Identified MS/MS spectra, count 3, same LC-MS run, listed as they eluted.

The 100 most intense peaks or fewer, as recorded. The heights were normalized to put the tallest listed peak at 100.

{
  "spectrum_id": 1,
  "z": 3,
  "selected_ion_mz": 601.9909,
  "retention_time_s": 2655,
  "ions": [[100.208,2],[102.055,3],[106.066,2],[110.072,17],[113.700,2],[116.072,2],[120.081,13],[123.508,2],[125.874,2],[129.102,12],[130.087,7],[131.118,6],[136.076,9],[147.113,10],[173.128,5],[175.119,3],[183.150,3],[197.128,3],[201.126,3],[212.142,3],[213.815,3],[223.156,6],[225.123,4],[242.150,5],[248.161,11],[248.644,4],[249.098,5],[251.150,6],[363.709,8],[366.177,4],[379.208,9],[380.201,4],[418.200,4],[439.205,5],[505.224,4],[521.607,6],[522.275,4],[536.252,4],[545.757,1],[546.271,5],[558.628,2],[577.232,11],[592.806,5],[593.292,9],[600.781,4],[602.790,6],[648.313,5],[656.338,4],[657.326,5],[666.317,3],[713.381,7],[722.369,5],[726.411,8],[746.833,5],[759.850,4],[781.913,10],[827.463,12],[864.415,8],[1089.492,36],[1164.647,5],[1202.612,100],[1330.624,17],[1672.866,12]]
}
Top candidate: LQHLENELTHDIITK (99%)
Explained intensity: 36%
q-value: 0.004
Annotation:
immonium E 102.055
immonium H 110.072
y2-NH3++ 116.072
y1-H2O 129.102
y1-NH3 130.087
y1 147.113
b2-NH3 225.123
b2 242.150
y2 248.161
y6++ 363.709
int HDI 366.177
b3 379.208
y13+++ 521.607
y12++ 713.381
b12++ 722.369
y6 726.411
y13++ 781.913
y7 827.463
b7 864.415
b11 1330.624
y14-H2O 1672.866

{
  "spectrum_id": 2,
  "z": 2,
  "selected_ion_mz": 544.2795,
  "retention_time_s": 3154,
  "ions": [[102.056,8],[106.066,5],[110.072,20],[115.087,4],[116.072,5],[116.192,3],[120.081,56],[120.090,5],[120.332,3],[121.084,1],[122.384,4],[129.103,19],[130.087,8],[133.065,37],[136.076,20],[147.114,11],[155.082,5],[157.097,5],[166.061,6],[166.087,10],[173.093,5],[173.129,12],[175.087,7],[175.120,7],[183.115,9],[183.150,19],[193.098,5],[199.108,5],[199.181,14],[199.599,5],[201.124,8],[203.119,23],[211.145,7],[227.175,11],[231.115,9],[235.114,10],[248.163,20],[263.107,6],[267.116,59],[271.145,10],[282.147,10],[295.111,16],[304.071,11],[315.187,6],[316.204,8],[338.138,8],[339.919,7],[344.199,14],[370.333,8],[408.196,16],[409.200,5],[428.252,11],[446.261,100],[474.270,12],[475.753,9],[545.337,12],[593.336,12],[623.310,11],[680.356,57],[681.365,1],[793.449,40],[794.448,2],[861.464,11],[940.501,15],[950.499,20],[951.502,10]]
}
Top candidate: M[Oxidation]FLSFPTTK (99%)
Explained intensity: 55%
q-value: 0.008
Annotation:
immonium F 120.081
immonium F isotope 121.084
y1-H2O 129.103
y1-NH3 130.087
y1 147.114
int LS-CO 173.129
int LS-H2O 183.115
int PT 199.108
int LS 201.124
b2-CH4SO 231.115
y2 248.163
a2 267.116
b2 295.111
b3-CH4SO 344.199
b3 408.196
b3 isotope 409.200
y4-H2O 428.252
y4 446.261
y5 593.336
y6 680.356
y6 isotope 681.365
y7 793.449
y7 isotope 794.448
y8 940.501

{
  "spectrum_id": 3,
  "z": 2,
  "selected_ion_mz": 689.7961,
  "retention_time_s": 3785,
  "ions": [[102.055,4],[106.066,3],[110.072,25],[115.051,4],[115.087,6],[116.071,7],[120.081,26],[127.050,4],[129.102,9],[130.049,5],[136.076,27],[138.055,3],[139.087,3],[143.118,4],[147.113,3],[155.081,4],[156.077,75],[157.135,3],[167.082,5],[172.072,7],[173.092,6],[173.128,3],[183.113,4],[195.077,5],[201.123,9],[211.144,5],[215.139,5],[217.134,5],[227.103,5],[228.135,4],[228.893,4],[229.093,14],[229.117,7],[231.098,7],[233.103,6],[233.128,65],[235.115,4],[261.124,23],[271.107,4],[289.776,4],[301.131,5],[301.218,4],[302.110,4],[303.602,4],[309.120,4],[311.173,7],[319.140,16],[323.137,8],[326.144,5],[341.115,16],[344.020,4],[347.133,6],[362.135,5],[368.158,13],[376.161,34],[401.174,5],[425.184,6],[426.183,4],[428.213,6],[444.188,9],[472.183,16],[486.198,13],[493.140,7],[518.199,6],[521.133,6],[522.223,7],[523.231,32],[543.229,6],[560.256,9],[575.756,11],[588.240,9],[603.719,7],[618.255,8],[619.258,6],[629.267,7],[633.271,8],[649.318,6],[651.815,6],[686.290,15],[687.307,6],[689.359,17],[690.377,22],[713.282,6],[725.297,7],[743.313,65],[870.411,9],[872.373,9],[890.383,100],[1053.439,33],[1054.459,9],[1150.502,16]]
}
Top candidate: GGNPYFGYFGYH (99%)
Explained intensity: 60%
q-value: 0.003
Annotation:
immonium H 110.072
b2 115.051
immonium F 120.081
immonium Y 136.076
y1 156.077
int GN 172.072
b3 229.093
int PY-CO 233.128
int PY 261.124
y2-H2O 301.131
b4-NH3 309.120
y2 319.140
b4 326.144
int YFG 368.158
y3 376.161
int GYFG 425.184
int GYFG isotope 426.183
b5-NH3 472.183
y4 523.231
y9++ 575.756
y5 686.290
y6 743.313
y7 890.383
y8 1053.439
y9 1150.502

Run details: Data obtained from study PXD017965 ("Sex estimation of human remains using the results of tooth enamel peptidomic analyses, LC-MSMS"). The sample comes from Homo sapiens. Enamel etched with 1.5 M HCl (three 4-min or one 10-min incubation), dried, desalted on SDB-XC StageTips; nanoLC on 50 cm C18 column, Q Exactive Plus, data-dependent HCD MS/MS. The sample: material: tooth enamel (archaeological remains). A protease was not used on the sample before the peptides were measured.